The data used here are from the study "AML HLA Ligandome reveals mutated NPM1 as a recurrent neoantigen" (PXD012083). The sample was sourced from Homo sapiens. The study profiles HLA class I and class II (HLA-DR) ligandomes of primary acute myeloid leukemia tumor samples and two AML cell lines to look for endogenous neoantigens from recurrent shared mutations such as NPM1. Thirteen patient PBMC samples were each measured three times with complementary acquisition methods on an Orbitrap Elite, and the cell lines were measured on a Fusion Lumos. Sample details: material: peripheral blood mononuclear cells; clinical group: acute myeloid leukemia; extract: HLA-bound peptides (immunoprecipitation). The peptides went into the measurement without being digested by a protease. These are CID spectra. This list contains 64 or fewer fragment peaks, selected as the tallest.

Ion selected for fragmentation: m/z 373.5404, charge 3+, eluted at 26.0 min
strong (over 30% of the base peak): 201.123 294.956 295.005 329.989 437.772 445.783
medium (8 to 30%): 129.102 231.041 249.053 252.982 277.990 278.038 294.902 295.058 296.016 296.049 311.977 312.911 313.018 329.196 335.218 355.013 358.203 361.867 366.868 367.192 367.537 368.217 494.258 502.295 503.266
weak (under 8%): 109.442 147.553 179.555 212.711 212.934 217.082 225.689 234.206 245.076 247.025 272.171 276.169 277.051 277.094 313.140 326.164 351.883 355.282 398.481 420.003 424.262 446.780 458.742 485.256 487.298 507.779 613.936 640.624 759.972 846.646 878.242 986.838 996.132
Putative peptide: DEHLRHKAL - good
Molecular formula: C48H79N17O14 | Calculated mass: 1117.5992 Da | Precursor mass error: +0.1 ppm | Intensity explained: 13% | Backbone bonds with an ion: 5 of 8 | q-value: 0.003 | Source protein: Beta-1,3-galactosyl-O-glycosyl-glycoprotein beta-1,6-N-acetylglucosaminyltransferase (GCNT1, Q02742) | Protein's organism: Homo sapiens | Neutral mass: 1117.599 Da
What each peak is:
217.082: a2
245.076: b2
326.164: b5^2+
367.537: prec-H2O^3+
437.772: y7^2+
458.742: b7^2+
485.256: b8-H2O^2+
494.258: b8^2+
502.295: y8^2+